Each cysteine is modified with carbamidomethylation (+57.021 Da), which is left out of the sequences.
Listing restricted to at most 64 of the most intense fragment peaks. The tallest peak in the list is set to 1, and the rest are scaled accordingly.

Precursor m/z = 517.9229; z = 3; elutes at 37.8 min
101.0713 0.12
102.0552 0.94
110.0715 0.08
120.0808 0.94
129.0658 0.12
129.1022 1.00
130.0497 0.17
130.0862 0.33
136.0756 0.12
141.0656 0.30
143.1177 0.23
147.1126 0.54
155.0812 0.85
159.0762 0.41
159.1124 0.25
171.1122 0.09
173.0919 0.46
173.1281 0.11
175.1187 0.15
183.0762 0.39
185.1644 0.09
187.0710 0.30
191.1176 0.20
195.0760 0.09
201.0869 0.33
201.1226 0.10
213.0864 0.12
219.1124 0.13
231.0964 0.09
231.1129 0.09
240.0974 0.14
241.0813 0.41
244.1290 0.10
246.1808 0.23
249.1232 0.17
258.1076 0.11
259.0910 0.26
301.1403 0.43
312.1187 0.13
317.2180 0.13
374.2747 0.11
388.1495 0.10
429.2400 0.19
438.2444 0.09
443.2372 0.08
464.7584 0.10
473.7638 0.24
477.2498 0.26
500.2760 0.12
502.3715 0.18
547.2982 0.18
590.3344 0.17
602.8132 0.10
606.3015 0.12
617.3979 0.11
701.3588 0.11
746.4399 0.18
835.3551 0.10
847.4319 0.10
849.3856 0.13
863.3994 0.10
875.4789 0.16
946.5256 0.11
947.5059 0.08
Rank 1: EAEEFAEEDKKVK
Probability: 99%
Modifications: none; Precursor error: +0.3 ppm; Intensity explained: 57%; Residues the ladder does not order: E1-A2
Fragment annotation:
102.0552 a1
120.0808 Imm-F
129.1022 y1-H2O
130.0862 y1-NH3
147.1126 y1
173.0919 a2
183.0762 b2-H2O
191.1176 internal-FA-CO
201.0869 b2
219.1124 internal-FA
231.0964 internal-EE-CO
241.0813 internal-EE-H2O
244.1290 internal-DK
246.1808 y2
259.0910 internal-EE
312.1187 b3-H2O
374.2747 y3
429.2400 y7-H2O²⁺
438.2444 y7²⁺
464.7584 y8-H2O²⁺
473.7638 y8²⁺
502.3715 y4
547.2982 y9²⁺
602.8132 y10-H2O²⁺
617.3979 y5
746.4399 y6
875.4789 y7
946.5256 y8

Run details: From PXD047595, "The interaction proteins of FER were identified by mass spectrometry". The sample was taken from Arabidopsis thaliana. Protease: trypsin. Precursors were fragmented using HCD; instrument: Q Exactive Plus.